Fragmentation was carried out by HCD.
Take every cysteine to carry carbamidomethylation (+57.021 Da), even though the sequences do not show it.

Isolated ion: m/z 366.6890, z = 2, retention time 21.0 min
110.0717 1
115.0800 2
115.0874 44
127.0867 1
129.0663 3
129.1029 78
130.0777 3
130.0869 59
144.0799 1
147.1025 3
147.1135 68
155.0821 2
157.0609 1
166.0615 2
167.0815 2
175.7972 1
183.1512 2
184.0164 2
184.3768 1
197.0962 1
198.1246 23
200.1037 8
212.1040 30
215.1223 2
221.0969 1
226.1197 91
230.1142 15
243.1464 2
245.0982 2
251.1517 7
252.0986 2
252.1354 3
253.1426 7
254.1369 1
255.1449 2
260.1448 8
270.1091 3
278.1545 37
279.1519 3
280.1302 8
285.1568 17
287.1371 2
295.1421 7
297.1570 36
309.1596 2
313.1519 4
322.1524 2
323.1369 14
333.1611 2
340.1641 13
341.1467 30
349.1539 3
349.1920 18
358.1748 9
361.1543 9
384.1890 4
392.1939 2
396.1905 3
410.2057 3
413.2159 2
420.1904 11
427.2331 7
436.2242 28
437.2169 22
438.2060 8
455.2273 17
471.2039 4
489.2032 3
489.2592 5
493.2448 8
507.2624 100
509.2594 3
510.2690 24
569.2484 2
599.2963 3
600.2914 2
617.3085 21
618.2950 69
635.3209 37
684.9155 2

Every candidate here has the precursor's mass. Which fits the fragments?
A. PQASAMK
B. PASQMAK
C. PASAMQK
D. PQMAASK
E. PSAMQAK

PQASAMK, choice A. Match counts for b and y ions: 11 for A, 4 for B, 2 for C, 5 for D and 2 for E.

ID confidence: very strong
Interpreted peaks: y1 at 147.1135 | y2 at 278.1545 | y3 at 349.1920 | y4 at 436.2242 | y5 at 507.2624 | y5++ at 254.1369 | y6 at 635.3209 | b2 at 226.1197 | b3 at 297.1570 | b4 at 384.1890 | b5 at 455.2273 | y1-H2O at 129.1029 | y1-NH3 at 130.0869 | y2-H2O at 260.1448 | y6-H2O at 617.3085 | y6-NH3 at 618.2950 | y6-H2O++ at 309.1596 | b3-NH3 at 280.1302 | b5-H2O at 437.2169 | a2 at 198.1246 | a5 at 427.2331 | prec-NH3++ at 358.1748 | internal-QA at 200.1037 | internal-ASA-H2O at 212.1040 | internal-ASA at 230.1142 | internal-QAS at 287.1371 | internal-ASAM at 361.1543